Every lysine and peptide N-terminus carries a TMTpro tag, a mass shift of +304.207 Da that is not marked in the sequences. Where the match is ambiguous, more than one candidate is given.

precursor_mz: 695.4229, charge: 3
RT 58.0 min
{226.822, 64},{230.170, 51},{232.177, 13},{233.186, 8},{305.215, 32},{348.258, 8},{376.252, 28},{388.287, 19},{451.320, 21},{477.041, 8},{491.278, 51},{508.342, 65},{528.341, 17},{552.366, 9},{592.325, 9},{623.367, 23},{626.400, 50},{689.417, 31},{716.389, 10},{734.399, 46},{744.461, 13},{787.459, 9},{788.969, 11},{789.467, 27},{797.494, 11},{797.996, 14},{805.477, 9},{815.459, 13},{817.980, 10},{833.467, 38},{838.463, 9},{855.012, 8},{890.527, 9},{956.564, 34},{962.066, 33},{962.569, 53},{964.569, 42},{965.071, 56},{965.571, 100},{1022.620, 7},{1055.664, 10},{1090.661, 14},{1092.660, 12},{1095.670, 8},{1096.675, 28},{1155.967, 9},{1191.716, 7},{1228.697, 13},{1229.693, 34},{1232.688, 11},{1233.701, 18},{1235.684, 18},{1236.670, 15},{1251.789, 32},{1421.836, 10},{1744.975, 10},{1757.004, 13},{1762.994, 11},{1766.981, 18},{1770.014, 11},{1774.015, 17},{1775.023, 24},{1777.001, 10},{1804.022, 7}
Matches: none found

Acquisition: Peptides were generated by digestion with trypsin. Source instrument: Orbitrap Fusion Lumos.